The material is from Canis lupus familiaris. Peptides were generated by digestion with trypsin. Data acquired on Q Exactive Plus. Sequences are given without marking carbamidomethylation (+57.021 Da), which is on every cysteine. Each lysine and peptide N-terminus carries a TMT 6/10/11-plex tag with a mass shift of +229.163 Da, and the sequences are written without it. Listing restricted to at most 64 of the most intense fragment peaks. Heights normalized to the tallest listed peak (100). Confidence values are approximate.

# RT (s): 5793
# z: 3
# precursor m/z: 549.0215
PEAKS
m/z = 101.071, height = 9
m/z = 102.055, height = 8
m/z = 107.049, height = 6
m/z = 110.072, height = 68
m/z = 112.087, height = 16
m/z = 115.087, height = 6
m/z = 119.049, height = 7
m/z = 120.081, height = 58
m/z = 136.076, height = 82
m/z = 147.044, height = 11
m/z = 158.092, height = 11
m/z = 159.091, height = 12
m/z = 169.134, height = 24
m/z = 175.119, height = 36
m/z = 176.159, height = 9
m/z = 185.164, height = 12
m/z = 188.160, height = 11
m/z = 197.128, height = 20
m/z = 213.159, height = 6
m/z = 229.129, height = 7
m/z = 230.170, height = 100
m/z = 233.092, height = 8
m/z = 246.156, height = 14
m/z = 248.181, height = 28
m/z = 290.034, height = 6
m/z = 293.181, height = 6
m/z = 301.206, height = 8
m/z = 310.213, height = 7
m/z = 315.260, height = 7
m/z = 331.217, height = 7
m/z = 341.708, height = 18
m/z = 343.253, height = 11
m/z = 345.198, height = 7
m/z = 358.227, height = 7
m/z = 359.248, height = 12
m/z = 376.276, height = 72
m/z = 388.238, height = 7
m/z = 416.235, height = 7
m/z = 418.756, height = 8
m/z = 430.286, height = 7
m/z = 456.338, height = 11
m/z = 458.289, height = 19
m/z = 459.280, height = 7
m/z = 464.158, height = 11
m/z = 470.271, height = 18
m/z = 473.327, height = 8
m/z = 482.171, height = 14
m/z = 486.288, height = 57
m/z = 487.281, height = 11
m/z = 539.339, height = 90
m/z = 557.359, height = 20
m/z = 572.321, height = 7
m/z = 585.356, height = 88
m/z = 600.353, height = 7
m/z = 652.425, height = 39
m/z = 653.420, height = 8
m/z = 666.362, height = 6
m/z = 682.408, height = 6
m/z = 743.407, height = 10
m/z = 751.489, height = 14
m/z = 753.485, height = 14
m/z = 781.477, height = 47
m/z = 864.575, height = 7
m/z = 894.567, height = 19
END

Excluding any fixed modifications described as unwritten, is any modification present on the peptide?
No, none.

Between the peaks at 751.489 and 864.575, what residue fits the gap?
The observed gap, 113.086, agrees with the residue mass of leucine or isoleucine (L/I), 113.084.

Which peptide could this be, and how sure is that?
- AGQVPVLVIYK - 99%

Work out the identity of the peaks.
101.071: immonium Q, 136.076: immonium Y, 169.134: int. VP-CO, 185.164: int. VL-CO, 197.128: int. VP, 213.159: int. VL, 230.170: whole tag, 301.206: b1, 310.213: int. PVL, 358.227: b2, 359.248: y1-NH3, 376.276: y1, 458.289: a3, 486.288: b3, 539.339: y2, 557.359: a4, 585.356: b4, 652.425: y3, 682.408: b5, 751.489: y4, 753.485: a6, 781.477: b6, 864.575: y5, 894.567: b7

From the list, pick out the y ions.
y1, y2, y3, y4 and y5.